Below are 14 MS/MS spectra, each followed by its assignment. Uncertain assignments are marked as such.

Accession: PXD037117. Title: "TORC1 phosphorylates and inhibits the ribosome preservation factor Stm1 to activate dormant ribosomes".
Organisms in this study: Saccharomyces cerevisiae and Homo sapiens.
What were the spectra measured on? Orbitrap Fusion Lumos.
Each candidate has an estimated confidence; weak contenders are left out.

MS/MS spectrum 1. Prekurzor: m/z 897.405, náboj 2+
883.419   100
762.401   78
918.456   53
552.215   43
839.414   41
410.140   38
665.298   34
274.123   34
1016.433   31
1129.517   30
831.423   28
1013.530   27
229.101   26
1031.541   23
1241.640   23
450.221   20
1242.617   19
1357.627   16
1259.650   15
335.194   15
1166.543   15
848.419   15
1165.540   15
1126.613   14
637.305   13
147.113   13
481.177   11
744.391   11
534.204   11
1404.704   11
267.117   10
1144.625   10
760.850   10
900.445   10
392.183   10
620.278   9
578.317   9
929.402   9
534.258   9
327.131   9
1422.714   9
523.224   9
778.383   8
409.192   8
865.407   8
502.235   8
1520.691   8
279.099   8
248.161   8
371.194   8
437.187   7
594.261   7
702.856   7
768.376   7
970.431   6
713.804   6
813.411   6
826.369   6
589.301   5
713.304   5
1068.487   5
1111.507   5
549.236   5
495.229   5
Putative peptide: AAMYDIISS(+79.97)PSKDSTK, high, 98%
Bond coverage: 13 of 15; Residues whose order the peaks leave open: P10-S11
Fragment assignments: [(147.113, "y1"), (248.161, "y2"), (274.123, "b3"), (279.099, "internal YD"), (335.194, "y3"), (392.183, "internal YDI"), (409.192, "a4"), (410.140, "internal MYD"), (437.187, "b4"), (450.221, "y4"), (481.177, "internal AMYD"), (523.224, "internal MYDI"), (534.204, "b5-H2O"), (552.215, "b5"), (578.317, "y5"), (637.305, "a6"), (665.298, "b6"), (744.391, "y7-H2O"), (760.850, "y13++"), (762.401, "y7"), (778.383, "b7"), (826.369, "y14++"), (831.423, "y8-H3PO4"), (848.419, "prec-H3PO4++"), (865.407, "b8"), (918.456, "y9-H3PO4"), (929.402, "y8"), (1016.433, "y9"), (1031.541, "y10-H3PO4"), (1111.507, "y10-H2O"), (1129.517, "y10"), (1144.625, "y11-H3PO4"), (1259.650, "y12-H3PO4"), (1357.627, "y12"), (1422.714, "y13-H3PO4"), (1520.691, "y13")]

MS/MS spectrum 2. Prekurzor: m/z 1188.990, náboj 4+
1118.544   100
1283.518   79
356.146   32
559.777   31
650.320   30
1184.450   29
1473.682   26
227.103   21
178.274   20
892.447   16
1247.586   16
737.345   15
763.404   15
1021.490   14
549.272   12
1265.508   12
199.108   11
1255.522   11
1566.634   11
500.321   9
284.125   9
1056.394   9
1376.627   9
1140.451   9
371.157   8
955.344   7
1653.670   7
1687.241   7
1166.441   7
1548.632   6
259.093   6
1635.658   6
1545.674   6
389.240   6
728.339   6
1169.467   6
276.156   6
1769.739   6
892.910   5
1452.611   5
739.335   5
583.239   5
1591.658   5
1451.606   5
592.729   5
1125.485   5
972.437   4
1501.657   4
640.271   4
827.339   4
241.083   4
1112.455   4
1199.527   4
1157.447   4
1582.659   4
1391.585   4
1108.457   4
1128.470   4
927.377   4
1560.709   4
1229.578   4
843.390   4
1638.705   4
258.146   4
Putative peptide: none found

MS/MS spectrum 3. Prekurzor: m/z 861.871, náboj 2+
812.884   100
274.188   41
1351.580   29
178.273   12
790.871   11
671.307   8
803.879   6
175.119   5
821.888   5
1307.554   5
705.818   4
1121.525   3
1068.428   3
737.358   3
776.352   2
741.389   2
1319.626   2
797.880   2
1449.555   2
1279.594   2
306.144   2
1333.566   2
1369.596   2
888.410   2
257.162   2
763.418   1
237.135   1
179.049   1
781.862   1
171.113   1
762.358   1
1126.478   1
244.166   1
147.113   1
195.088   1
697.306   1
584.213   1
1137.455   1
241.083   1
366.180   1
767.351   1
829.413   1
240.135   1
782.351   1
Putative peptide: none found

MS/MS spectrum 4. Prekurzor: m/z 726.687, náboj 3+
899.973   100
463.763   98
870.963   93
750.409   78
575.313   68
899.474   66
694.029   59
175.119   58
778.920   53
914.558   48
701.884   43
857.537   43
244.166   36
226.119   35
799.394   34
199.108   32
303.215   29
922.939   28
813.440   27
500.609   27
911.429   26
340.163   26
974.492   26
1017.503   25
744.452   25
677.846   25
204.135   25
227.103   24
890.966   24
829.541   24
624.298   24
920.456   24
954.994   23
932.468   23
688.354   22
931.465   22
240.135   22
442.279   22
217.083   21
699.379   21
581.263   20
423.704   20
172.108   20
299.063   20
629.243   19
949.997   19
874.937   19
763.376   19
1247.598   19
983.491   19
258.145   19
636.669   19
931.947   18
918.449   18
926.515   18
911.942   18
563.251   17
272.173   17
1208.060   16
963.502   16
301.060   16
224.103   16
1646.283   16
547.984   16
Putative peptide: no peptide assigned

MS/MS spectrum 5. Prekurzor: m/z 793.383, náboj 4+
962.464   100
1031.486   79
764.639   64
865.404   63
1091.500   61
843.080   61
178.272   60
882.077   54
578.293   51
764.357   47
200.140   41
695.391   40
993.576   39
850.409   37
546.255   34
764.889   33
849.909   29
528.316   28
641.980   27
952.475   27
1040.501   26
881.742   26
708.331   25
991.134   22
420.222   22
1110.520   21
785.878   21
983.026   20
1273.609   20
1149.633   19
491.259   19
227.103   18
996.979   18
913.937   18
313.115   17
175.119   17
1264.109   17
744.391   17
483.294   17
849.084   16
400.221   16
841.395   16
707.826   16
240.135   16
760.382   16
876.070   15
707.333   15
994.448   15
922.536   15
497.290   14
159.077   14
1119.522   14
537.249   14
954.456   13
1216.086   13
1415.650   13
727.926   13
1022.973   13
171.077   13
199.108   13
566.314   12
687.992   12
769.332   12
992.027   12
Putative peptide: AKAEKPPLSASS(+79.97)PQQRPPEPETGESAGTSR, fairly high, 90%; alternatively AKAEKPPLSAS(+79.97)SPQQRPPEPETGESAGTSR, very low, 10%
These differ only in where the modification sits.
Bond coverage: 19 of 29; Residues whose order the peaks leave open: A1-K2, A3-E4, P6-S9, S11-S12, P17-E19, G27-S29
Fragment assignments, taking the likeliest candidate: [(159.077, "internal SA"), (175.119, "y1"), (199.108, "internal PE-CO"), (200.140, "b2"), (227.103, "internal PE"), (400.221, "b4"), (420.222, "y4"), (491.259, "y5"), (497.290, "b10++"), (528.316, "b5"), (537.249, "y11-H2O++"), (546.255, "y11++"), (578.293, "y6"), (641.980, "y18+++"), (707.333, "y7"), (707.826, "y14++"), (708.331, "y14++ iso1"), (764.357, "y8"), (785.878, "y15++"), (841.395, "y16-NH3++"), (849.909, "y16++"), (850.409, "y16++ iso1"), (865.404, "y9"), (881.742, "y25+++"), (882.077, "y25+++ iso1"), (913.937, "y17++"), (922.536, "b9"), (962.464, "y18++"), (991.134, "y28+++"), (993.576, "b10"), (994.448, "y10"), (996.979, "y19-H3PO4++"), (1091.500, "y11"), (1119.522, "y22-H3PO4++"), (1149.633, "b12-H3PO4")]

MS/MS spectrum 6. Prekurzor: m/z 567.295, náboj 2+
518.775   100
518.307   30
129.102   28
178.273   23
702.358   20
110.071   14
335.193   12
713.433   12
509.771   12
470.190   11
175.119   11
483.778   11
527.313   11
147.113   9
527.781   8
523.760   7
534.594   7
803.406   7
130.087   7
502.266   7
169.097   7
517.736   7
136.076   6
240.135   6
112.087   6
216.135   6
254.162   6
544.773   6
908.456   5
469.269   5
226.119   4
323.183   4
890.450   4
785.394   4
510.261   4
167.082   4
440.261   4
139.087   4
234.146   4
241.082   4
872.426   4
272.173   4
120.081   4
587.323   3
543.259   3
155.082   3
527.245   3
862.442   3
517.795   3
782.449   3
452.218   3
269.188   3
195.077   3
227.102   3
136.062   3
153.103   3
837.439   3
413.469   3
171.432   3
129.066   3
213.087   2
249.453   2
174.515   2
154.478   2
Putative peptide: unassigned

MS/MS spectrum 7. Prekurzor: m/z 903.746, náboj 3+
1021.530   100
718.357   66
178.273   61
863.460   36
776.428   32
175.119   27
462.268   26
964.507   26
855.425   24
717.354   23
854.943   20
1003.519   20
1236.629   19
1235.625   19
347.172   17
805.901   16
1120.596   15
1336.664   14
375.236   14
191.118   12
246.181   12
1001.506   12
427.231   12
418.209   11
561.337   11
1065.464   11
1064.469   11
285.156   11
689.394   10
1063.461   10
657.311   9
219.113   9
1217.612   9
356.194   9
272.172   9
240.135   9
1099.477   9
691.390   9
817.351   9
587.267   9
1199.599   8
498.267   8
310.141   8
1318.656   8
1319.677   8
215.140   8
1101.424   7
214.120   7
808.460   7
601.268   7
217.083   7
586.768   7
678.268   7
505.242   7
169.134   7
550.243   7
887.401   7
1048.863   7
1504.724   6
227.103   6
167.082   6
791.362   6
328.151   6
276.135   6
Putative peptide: AFQASSSSS(+79.97)PETLTDVGTSSQVSSLR, low, 50%; alternatively AFQASSSS(+79.97)SPETLTDVGTSSQVSSLR, very low, 15%; alternatively AFQASSS(+79.97)SSPETLTDVGTSSQVSSLR, very low, 10%; alternatively AFQASS(+79.97)SSSPETLTDVGTSSQVSSLR, very low, 10%
These differ only in where the modification sits.
Fragment assignments, taking the likeliest candidate: [(175.119, "y1"), (191.118, "a2"), (215.140, "internal TL"), (217.083, "internal TD"), (219.113, "b2"), (227.103, "internal PE"), (276.135, "internal FQ"), (310.141, "internal PET-H2O"), (328.151, "internal PET"), (347.172, "b3"), (375.236, "y3"), (418.209, "b4"), (462.268, "y4"), (505.242, "b5"), (561.337, "y5"), (657.311, "internal PETLTD"), (689.394, "y6"), (776.428, "y7"), (863.460, "y8"), (964.507, "y9"), (1003.519, "y10-H2O"), (1021.530, "y10"), (1120.596, "y11"), (1217.612, "y12-H2O"), (1235.625, "y12"), (1236.629, "y12 iso1"), (1318.656, "y13-H2O"), (1319.677, "y13-H2O iso1"), (1336.664, "y13")]

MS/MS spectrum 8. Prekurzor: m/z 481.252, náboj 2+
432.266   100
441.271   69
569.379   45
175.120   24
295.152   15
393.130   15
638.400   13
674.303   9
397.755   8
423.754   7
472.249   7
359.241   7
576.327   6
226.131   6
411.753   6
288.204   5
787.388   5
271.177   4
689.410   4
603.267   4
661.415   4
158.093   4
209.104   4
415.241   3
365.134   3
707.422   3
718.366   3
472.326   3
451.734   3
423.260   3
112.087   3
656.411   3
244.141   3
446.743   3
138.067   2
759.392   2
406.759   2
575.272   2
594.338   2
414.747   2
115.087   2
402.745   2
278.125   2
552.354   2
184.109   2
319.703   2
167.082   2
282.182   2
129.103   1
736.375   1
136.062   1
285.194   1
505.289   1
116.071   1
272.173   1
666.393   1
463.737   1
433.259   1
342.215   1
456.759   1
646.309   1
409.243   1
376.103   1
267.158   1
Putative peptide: RAPT(+79.97)PALR, high, 99%
Bond coverage: 3 of 7; Residues whose order the peaks leave open: R1-P5
Fragment assignments: [(112.087, "imm(R-NH3)"), (158.093, "y1-NH3"), (175.120, "y1"), (271.177, "y2-NH3"), (282.182, "internal PAL"), (288.204, "y2"), (342.215, "y3-NH3"), (359.241, "y3"), (432.266, "prec-H3PO4++"), (472.249, "prec-H2O++"), (505.289, "b5-H3PO4"), (575.272, "a5"), (576.327, "b6-H3PO4"), (603.267, "b5"), (646.309, "a6"), (674.303, "b6"), (689.410, "b7-H3PO4"), (707.422, "y7-H3PO4"), (759.392, "a7"), (787.388, "b7")]

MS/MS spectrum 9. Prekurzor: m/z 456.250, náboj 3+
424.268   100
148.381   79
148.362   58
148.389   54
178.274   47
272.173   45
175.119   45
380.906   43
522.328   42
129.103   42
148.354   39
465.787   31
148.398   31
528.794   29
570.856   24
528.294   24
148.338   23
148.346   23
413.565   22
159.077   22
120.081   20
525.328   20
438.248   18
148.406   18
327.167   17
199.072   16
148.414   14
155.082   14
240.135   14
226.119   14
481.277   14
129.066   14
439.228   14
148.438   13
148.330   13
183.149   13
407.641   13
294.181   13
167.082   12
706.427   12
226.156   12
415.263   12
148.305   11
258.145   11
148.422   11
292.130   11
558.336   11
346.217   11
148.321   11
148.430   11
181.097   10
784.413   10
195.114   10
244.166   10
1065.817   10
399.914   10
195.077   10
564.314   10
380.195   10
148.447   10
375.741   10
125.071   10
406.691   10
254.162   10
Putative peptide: AGPLT(+79.97)PPKPPRR, high, 99%
Bond coverage: 6 of 11; Residues whose order the peaks leave open: A1-G2, L4-T5, P7-K8, P9-R11
Fragment assignments: [(129.066, "b2"), (175.119, "y1"), (226.119, "b3"), (375.741, "y6++"), (413.565, "y10+++"), (424.268, "y7++"), (465.787, "y8-H3PO4++"), (522.328, "y9-H3PO4++"), (525.328, "y4"), (570.856, "y10-H3PO4++")]

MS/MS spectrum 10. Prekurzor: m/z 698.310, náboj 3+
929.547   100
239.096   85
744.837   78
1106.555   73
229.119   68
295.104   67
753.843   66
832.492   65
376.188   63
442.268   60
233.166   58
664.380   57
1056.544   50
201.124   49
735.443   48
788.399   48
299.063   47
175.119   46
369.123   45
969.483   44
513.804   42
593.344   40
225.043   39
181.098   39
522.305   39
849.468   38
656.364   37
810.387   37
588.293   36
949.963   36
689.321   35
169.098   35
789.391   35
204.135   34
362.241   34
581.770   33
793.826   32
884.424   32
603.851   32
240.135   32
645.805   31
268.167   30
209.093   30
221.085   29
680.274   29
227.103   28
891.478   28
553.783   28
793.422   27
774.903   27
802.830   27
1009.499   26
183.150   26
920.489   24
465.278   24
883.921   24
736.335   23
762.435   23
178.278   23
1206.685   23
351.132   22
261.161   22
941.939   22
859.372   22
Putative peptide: LDFIESDS(+79.97)PC(+57.02)SSEALSKK, high, 98%
Bond coverage: 8 of 17; Residues whose order the peaks leave open: L1-D2, E5-S8, S12-L15, S16-K18
Fragment assignments: [(201.124, "a2"), (229.119, "b2"), (362.241, "y3"), (376.188, "b3"), (553.783, "y10++"), (588.293, "y11-H3PO4++"), (645.805, "y12-H3PO4++"), (689.321, "y13-H3PO4++"), (753.843, "y14-H3PO4++"), (762.435, "y7"), (793.826, "y14-H2O++"), (802.830, "y14++"), (810.387, "y15-H3PO4++"), (849.468, "y8"), (859.372, "y15++"), (883.921, "y16-H3PO4++"), (884.424, "y16-H3PO4++ iso1"), (1009.499, "y9"), (1106.555, "y10")]

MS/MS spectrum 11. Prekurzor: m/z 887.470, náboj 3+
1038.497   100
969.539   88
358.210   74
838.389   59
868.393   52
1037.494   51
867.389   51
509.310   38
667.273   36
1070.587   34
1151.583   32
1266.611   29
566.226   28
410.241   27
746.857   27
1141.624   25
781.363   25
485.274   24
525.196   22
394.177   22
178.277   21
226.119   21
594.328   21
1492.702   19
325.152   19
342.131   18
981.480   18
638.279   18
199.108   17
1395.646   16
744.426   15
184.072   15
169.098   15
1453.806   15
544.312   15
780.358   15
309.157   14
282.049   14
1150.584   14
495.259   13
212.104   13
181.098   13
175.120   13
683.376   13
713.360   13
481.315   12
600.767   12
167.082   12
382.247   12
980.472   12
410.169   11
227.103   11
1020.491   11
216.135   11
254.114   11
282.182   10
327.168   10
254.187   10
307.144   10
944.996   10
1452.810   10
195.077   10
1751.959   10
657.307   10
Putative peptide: no confident match

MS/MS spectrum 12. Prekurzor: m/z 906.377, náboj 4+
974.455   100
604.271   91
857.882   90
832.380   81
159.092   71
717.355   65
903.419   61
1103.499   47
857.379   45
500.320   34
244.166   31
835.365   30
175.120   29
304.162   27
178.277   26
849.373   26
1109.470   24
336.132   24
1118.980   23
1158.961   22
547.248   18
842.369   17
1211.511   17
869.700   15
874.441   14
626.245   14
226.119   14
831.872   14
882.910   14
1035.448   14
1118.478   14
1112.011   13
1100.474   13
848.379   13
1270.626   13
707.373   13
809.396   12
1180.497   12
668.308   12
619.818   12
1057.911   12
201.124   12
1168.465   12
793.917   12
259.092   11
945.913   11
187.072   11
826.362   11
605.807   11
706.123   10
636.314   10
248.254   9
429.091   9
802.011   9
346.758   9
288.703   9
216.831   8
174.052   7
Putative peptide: unknown

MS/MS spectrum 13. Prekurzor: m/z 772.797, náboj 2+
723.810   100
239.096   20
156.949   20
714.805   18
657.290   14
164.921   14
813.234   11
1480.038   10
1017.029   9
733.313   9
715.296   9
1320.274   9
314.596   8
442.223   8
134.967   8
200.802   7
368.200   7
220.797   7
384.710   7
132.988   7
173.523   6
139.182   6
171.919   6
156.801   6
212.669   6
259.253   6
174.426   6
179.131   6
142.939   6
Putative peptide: no confident match

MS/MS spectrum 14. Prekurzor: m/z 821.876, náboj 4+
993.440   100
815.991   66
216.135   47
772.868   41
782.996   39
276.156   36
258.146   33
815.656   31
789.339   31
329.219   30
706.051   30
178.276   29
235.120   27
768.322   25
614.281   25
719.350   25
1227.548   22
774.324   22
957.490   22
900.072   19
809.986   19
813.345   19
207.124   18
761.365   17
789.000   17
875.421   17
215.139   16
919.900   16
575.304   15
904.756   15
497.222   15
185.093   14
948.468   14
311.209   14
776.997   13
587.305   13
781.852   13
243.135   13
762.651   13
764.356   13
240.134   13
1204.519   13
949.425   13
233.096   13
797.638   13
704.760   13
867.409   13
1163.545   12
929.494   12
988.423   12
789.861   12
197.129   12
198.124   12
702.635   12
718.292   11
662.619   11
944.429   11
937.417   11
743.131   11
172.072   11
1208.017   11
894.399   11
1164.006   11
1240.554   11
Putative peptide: no peptide assigned